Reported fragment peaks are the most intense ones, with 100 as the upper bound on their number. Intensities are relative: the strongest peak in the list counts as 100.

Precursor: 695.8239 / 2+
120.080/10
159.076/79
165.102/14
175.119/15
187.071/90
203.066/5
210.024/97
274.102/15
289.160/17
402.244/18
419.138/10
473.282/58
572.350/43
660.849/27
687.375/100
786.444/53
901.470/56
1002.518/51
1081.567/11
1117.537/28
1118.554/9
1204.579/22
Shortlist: {"DASDTDVDVALNR": "secure, 99%"}
Modified residues: none; Monoisotopic mass: 1389.6372 Da; Share of listed intensity explained: 80%; Bond coverage: 11 of 12; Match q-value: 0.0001; Protein's organism: Pseudomonas putida; Observed mass: 1389.633 Da
Fragment ions:
* 687.375 = y(6)
* 187.071 = b(2)
* 159.076 = a(2)
* 473.282 = y(4)
* 901.470 = y(8)
* 786.444 = y(7)
* 1002.518 = y(9)
* 572.350 = y(5)
* 1117.537 = y(10)
* 1204.579 = y(11)
* 402.244 = y(3)
* 289.160 = y(2)
* 175.119 = y(1)
* 274.102 = b(3)
* 419.138 = int. SDTD
* 203.066 = int. SD

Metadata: Species sampled: Pseudomonas putida KT2440. Sample details: strain: PaW85 (KT2440 isogenic); material: whole cells; genotype: truA deletion; medium: M9 glucose + casamino acids; time: mid-log phase. The digesting enzyme was trypsin. MS instrument: LTQ Orbitrap XL.